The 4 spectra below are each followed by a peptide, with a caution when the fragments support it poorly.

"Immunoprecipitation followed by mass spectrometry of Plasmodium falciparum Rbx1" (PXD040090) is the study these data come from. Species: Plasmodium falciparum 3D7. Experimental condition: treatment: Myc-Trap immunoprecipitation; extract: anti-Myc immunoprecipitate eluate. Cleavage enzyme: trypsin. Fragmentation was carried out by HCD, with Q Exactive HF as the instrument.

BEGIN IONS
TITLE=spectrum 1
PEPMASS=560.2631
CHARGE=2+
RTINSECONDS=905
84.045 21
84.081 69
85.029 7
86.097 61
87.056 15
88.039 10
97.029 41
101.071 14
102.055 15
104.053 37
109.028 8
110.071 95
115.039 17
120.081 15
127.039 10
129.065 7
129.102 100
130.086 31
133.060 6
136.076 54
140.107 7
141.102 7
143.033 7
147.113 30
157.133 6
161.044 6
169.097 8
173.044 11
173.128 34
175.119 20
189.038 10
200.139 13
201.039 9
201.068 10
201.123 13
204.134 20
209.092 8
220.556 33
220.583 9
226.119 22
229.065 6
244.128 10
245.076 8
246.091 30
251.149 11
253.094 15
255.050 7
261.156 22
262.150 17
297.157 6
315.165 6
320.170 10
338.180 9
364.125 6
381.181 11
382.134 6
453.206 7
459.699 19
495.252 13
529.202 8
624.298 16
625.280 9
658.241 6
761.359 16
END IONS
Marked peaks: 84.045 imm. E-H2O, 84.081 imm. K-NH3, 86.097 imm. L/I, 87.056 imm. N, 88.039 imm. D, 102.055 imm. E, 110.071 imm. H, 120.081 imm. F, 129.102 y1-H2O, 130.086 y1-NH3, 147.113 y1, 173.128 a2, 201.123 b2, 244.128 y2-NH3, 261.156 y2, 320.170 b3-H2O, 338.180 b3, 364.125 internal-HDE-H2O, 382.134 internal-HDE, 453.206 b4, 459.699 y7++, 529.202 internal-HDEF
Candidate peptides: {"SLHDEFENK as its M+1 isotope": "secure, 98%"}
Calculated monoisotopic mass: 1117.5040 Da | Bond coverage: 5 of 8 | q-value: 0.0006 | Protein match: Uncharacterized protein (PF3D7_1206800, Q8I5X7) | Residues the ladder does not order: S1-L2, E5-E7

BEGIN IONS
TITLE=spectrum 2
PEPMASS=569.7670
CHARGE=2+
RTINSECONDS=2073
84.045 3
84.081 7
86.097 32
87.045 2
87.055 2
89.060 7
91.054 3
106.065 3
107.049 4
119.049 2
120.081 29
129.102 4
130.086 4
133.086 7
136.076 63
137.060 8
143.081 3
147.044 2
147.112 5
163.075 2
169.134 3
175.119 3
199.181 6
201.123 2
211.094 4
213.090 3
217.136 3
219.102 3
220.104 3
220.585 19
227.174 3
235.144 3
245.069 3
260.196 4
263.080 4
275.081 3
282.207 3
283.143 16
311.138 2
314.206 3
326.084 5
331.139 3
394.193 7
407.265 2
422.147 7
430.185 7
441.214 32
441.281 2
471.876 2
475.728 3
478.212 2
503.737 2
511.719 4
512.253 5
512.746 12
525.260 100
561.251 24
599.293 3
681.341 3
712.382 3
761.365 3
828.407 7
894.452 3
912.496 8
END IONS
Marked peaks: 84.081 imm. K-NH3, 86.097 imm. L/I, 87.055 imm. N, 120.081 imm. F, 129.102 y1-H2O, 130.086 y1-NH3, 136.076 imm. Y, 147.112 y1, 260.196 y2, 283.143 a2, 311.138 b2, 407.265 y3, 422.147 internal-FNC[Carbamidomethyl], 681.341 y5, 828.407 y6
Candidate peptides: {"YFFNC[Carbamidomethyl]FIK": "uncertain, 60%"}

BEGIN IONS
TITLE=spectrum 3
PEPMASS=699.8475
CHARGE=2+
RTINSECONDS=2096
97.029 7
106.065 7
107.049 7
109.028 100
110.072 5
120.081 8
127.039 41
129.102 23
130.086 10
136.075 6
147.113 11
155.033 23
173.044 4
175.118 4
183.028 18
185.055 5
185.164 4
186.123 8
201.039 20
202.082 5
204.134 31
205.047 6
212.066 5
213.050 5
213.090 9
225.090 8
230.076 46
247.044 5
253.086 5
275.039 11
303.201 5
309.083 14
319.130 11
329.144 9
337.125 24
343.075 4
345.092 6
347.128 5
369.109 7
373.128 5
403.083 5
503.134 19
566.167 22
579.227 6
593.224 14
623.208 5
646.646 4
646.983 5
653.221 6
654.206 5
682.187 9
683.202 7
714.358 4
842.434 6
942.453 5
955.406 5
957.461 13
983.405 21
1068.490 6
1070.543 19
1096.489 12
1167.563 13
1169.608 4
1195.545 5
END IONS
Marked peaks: 120.081 imm. F, 129.102 y1-H2O, 130.086 y1-NH3, 147.113 y1, 186.123 y2-H2O, 202.082 a2, 204.134 y2, 212.066 b2-H2O, 213.050 b2-NH3, 230.076 b2, 303.201 y3, 329.144 b3, 842.434 y7, 955.406 a8, 957.461 y8, 983.405 b8, 1068.490 a9, 1070.543 y9, 1096.489 b9, 1167.563 a10, 1169.608 y10, 1195.545 b10
Candidate peptides: {"DNVLDQFELVGK and a sodium ion in place of a proton (+21.982 Da), position not fixed by the fragments": "probable, 90%"}
Protein match: Rhoptry neck protein 3 (PF3D7_1252100, Q8I4R5)

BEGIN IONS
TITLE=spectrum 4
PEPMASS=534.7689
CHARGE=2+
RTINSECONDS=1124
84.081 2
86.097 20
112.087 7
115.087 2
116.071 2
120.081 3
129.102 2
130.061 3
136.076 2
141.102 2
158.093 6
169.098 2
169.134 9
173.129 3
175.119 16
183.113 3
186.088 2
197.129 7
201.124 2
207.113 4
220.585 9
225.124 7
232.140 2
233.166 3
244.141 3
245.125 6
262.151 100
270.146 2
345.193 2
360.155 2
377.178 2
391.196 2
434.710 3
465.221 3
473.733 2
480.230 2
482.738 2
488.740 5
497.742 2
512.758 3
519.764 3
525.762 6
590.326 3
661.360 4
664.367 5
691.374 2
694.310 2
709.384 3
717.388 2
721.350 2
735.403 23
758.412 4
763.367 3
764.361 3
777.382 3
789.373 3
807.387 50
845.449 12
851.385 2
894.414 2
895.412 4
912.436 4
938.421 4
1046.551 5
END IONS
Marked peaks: 86.097 imm. L/I, 112.087 imm. R-NH3, 158.093 y1-NH3, 173.129 internal-LS-CO, 175.119 y1, 183.113 internal-LS-H2O, 197.129 b2-H2O, 201.124 internal-LS, 244.141 y2-H2O, 245.125 y2-NH3, 262.151 y2, 525.762 parent-H2O++, 717.388 y6, 789.373 b7-H2O, 807.387 b7, 894.414 b8
Candidate peptides: {"TIDINDLSR with a sodium ion in place of a proton (+21.982 Da) (unlocalised)": "uncertain, 45%", "TIDINLDSR and a sodium ion in place of a proton (+21.982 Da), position not fixed by the fragments": "outside chance, 5%"}
The order of two neighbouring residues is in doubt.